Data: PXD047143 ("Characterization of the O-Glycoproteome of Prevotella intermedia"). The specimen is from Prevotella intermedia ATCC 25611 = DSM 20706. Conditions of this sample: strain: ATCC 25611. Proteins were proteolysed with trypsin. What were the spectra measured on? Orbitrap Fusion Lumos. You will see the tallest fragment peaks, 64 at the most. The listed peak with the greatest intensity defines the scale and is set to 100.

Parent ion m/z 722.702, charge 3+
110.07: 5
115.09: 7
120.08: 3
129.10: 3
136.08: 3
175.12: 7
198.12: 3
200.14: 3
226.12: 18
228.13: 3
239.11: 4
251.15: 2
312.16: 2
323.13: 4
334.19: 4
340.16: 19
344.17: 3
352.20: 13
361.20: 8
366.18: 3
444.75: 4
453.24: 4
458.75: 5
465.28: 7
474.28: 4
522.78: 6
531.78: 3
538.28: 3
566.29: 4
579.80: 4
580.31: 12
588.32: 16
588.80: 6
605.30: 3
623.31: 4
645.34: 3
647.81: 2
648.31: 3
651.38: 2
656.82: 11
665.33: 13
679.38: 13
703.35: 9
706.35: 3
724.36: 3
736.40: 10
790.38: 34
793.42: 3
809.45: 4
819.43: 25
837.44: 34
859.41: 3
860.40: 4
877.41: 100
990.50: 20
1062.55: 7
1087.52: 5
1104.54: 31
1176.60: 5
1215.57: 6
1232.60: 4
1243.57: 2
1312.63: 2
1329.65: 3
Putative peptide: ITHIDVGTPQNLSSDNLWR
P(correct): 0.99
Mods: none
Elemental formula: C94H148N28O31
Calculated monoisotopic mass: 2165.0865 Da
Matched intensity: 90%
Bond coverage: 16 of 18
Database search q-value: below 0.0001
Measured neutral mass: 2165.084 Da
Order taken from the database: I1-H3
Peak assignments:
110.07: 5 = imm H
115.09: 7 = ?
120.08: 3 = ?
129.10: 3 = ?
136.08: 3 = ?
175.12: 7 = y1
198.12: 3 = internal-PQ-CO
200.14: 3 = internal-NL-CO
226.12: 18 = internal-PQ
228.13: 3 = internal-NL
239.11: 4 = internal-TH
251.15: 2 = internal-HI
312.16: 2 = ?
323.13: 4 = ?
334.19: 4 = b3-H2O
340.16: 19 = internal-PQN
344.17: 3 = y2-NH3
352.20: 13 = b3
361.20: 8 = y2
366.18: 3 = internal-HID
444.75: 4 = ?
453.24: 4 = internal-PQNL
458.75: 5 = b9-H2O²⁺
465.28: 7 = b4
474.28: 4 = y3
522.78: 6 = b10-H2O²⁺
531.78: 3 = b10²⁺
538.28: 3 = ?
566.29: 4 = ?
579.80: 4 = b11-H2O²⁺
580.31: 12 = b5
588.32: 16 = y4
588.80: 6 = b11²⁺
605.30: 3 = ?
623.31: 4 = ?
645.34: 3 = b12²⁺
647.81: 2 = ?
648.31: 3 = ?
651.38: 2 = a6
656.82: 11 = y11-NH3²⁺
665.33: 13 = y11²⁺
679.38: 13 = b6
703.35: 9 = y5
706.35: 3 = ?
724.36: 3 = ?
736.40: 10 = b7
790.38: 34 = y6
793.42: 3 = ?
809.45: 4 = a8
819.43: 25 = b8-H2O
837.44: 34 = b8
859.41: 3 = y7-H2O
860.40: 4 = y7-NH3
877.41: 100 = y7
990.50: 20 = y8
1062.55: 7 = b10
1087.52: 5 = y9-NH3
1104.54: 31 = y9
1176.60: 5 = b11
1215.57: 6 = y10-NH3
1232.60: 4 = y10
1243.57: 2 = ?
1312.63: 2 = y11-NH3
1329.65: 3 = y11